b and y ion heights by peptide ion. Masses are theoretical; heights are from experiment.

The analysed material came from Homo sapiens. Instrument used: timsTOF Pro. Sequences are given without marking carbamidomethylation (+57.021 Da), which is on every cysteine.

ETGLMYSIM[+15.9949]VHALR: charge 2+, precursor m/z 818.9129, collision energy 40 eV
231.098   29 (b(2)),
288.119   96 (b(3)),
288.203   50 (y(2)),
359.240   74 (y(3)),
401.203   66 (b(4)),
496.299   100 (y(4)),
532.244   76 (b(5)),
595.367   48 (y(5)),
695.307   20 (b(6)),
742.403   55 (y(6)),
782.339   54 (b(7)),
855.487   50 (y(7)),
942.519   23 (y(8)),
1105.582   72 (y(9)),
1141.527   20 (b(10)),
1236.623   25 (y(10)),
1278.586   17 (b(11)),
1349.623   22 (b(12))

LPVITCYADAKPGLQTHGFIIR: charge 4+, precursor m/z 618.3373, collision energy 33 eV
211.144   24 (b(2)),
288.203   26 (y(2)),
310.213   27 (b(3)),
371.722   21 (y(6)++),
401.287   16 (y(3)),
422.245   35 (y(7)++),
423.297   14 (b(4)),
524.344   18 (b(5)),
542.817   16 (y(9)++),
548.355   14 (y(4)),
571.327   25 (y(10)++),
605.377   40 (y(5)),
619.854   100 (y(11)++),
683.901   44 (y(12)++),
684.375   4 (b(6)),
719.420   52 (y(13)++),
742.436   45 (y(6)),
750.400   33 (b(14)++),
776.933   28 (y(14)++),
812.452   16 (y(15)++),
843.484   25 (y(7)),
847.438   11 (b(7)),
893.984   29 (y(16)++),
971.542   42 (y(8)),
973.999   9 (y(17)++),
1024.523   27 (y(18)++),
1033.502   8 (b(9)),
1081.065   21 (y(19)++),
1141.648   7 (y(10)),
1238.700   18 (y(11)),
1366.795   4 (y(12))

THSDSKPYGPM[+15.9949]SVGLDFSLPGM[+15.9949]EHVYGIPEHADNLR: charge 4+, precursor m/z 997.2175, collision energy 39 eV
239.114   21 (b(2)),
326.146   80 (b(3)),
402.246   27 (y(3)),
441.173   57 (b(4)),
476.236   91 (y(8)++),
532.778   63 (y(9)++),
535.749   55 (b(10)++),
588.310   20 (y(5)),
609.266   63 (b(11)++),
642.820   89 (y(11)++),
652.782   69 (b(12)++),
656.300   20 (b(6)),
702.317   70 (b(13)++),
730.827   46 (b(14)++),
760.884   63 (y(13)++),
787.369   54 (b(15)++),
844.883   92 (b(16)++),
916.416   34 (b(8)),
918.417   37 (b(17)++),
951.464   54 (y(8)),
961.933   56 (b(18)++),
973.437   25 (b(9)),
975.960   38 (y(17)++),
1018.475   41 (b(19)++),
1032.502   100 (y(18)++),
1067.001   53 (b(20)++),
1076.018   46 (y(19)++),
1121.570   10 (y(10)),
1149.552   72 (y(20)++),
1207.066   57 (y(21)++),
1341.653   25 (y(24)++),
1385.169   42 (y(25)++)

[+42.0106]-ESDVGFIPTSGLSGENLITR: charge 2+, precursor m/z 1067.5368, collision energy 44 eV
374.119   34 (b(3)),
389.251   15 (y(3)),
473.188   9 (b(4)),
502.335   17 (y(4)),
530.209   61 (b(5)),
616.378   22 (y(5)),
677.278   100 (b(6)),
745.420   12 (y(6)),
790.362   18 (b(7)),
802.442   26 (y(7)),
887.415   16 (b(8)),
889.474   24 (y(8)),
988.462   22 (b(9)),
1002.558   25 (y(9)),
1059.579   9 (y(10)),
1075.494   25 (b(10)),
1146.611   10 (y(11)),
1245.600   30 (b(12)),
1344.712   9 (y(13)),
1457.796   5 (y(14))

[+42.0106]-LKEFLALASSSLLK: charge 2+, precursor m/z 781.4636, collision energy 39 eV
260.197   64 (y(2)),
284.197   10 (b(2)),
413.239   30 (b(3)),
460.313   81 (y(4)),
547.345   40 (y(5)),
560.308   52 (b(4)),
634.377   51 (y(6)),
673.392   51 (b(5)),
705.414   100 (y(7)),
744.429   81 (b(6)),
818.498   13 (y(8)),
857.513   12 (b(7)),
889.535   66 (y(9)),
1002.619   44 (y(10)),
1149.688   48 (y(11)),
1278.730   42 (y(12)),
1415.814   34 (b(13))

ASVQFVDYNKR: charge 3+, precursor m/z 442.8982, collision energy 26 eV
417.257   66 (y(3)),
580.320   40 (y(4)),
695.347   67 (y(5)),
794.416   100 (y(6)),
941.484   54 (y(7)),
1069.542   67 (y(8))

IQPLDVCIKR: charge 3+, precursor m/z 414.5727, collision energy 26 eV
242.150   29 (b(2)),
288.668   37 (y(4)++),
303.214   41 (y(2)),
338.202   65 (y(5)++),
395.716   34 (y(6)++),
416.298   29 (y(3)),
452.258   32 (y(7)++),
500.784   87 (y(8)++),
576.329   100 (y(4)),
675.397   51 (y(5)),
790.424   76 (y(6)),
903.508   31 (y(7)),
1000.561   20 (y(8))

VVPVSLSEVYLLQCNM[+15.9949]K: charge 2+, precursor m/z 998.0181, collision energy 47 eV
199.144   100 (b(2)),
294.148   52 (y(2)),
296.197   77 (b(3)),
395.265   43 (b(4)),
408.191   88 (y(3)),
482.297   73 (b(5)),
568.222   76 (y(4)),
595.381   72 (b(6)),
682.413   37 (b(7)),
696.280   57 (y(5)),
809.364   79 (y(6)),
811.456   50 (b(8)),
910.524   63 (b(9)),
922.448   36 (y(7)),
1073.588   10 (b(10)),
1085.512   51 (y(8)),
1184.580   35 (y(9)),
1186.672   40 (b(11)),
1299.756   18 (b(12)),
1313.623   23 (y(10)),
1400.655   35 (y(11)),
1513.739   30 (y(12)),
1600.771   9 (y(13))

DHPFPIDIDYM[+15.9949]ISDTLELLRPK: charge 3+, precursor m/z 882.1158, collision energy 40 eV
253.093   62 (b(2)),
350.146   100 (b(3)),
400.267   87 (y(3)),
485.308   8 (y(8)++),
497.214   38 (b(4)),
513.351   30 (y(4)),
586.338   43 (y(10)++),
594.267   9 (b(5)),
607.280   59 (b(10)++),
626.435   33 (y(5)),
642.880   63 (y(11)++),
680.798   37 (b(11)++),
707.351   42 (b(6)),
737.340   59 (b(12)++),
755.477   35 (y(6)),
780.856   32 (b(13)++),
822.378   37 (b(7)),
855.443   52 (y(14)++),
868.561   29 (y(7)),
935.462   18 (b(8)),
945.435   28 (b(16)++),
1009.956   57 (b(17)++),
1050.489   8 (b(9)),
1074.567   28 (y(18)++),
1084.636   18 (y(9)),
1148.101   38 (y(19)++),
1171.668   18 (y(10)),
1196.627   47 (y(20)++),
1201.091   64 (b(20)++),
1284.752   18 (y(11)),
1360.588   40 (b(11))

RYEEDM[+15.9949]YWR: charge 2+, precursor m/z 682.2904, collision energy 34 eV
320.172   42 (b(2)),
361.198   52 (y(2)),
524.262   65 (y(3)),
578.257   44 (b(4)),
671.297   35 (y(4)),
693.284   100 (b(5)),
840.319   23 (b(6)),
915.367   29 (y(6)),
1003.383   25 (b(7)),
1207.472   13 (y(8))

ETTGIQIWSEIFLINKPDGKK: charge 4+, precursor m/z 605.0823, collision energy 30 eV
231.098   58 (b(2)),
275.208   30 (y(2)),
332.229   29 (y(3)),
389.167   23 (b(4)),
393.727   44 (y(7)++),
447.256   48 (y(4)),
450.269   100 (y(8)++),
502.251   14 (b(5)),
506.811   49 (y(9)++),
544.309   49 (y(5)),
580.345   34 (y(10)++),
630.309   31 (b(6)),
636.887   81 (y(11)++),
672.404   25 (y(6)),
701.409   38 (y(12)++),
743.393   6 (b(7)),
744.925   48 (y(13)++),
786.447   13 (y(7)),
837.964   43 (y(14)++),
894.506   22 (y(15)++),
899.531   24 (y(8)),
958.536   28 (y(16)++),
1012.615   27 (y(9))

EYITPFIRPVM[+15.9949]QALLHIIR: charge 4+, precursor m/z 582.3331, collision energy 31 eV
269.677   100 (y(4)++),
293.113   56 (b(2)),
401.287   24 (y(3)),
406.197   11 (b(3)),
482.309   58 (y(8)++),
538.346   79 (y(4)),
555.826   84 (y(9)++),
651.430   54 (y(5)),
764.514   65 (y(6)),
788.479   71 (y(13)++),
835.551   71 (y(7)),
862.014   63 (y(14)++),
910.540   58 (y(15)++),
1110.645   38 (y(9))

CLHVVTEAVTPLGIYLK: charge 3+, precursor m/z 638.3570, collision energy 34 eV
355.686   100 (b(6)++),
402.255   12 (y(7)++),
411.181   50 (b(3)),
423.260   23 (y(3)),
452.779   43 (y(8)++),
510.249   14 (b(4)),
609.318   27 (b(5)),
706.450   30 (y(6)),
710.365   23 (b(6)),
803.503   26 (y(7)),
839.408   15 (b(7)),
910.445   51 (b(8)),
1009.514   15 (b(9))

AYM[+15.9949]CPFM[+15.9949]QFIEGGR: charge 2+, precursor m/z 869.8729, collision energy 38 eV
289.162   45 (y(3)),
382.143   100 (b(3)),
418.204   87 (y(4)),
531.289   52 (y(5)),
542.174   71 (b(4)),
639.227   57 (b(5)),
678.357   57 (y(6)),
786.295   44 (b(6)),
806.416   27 (y(7)),
953.451   33 (y(8)),
1061.389   12 (b(8)),
1197.572   49 (y(10)),
1208.457   29 (b(9)),
1357.603   28 (y(11))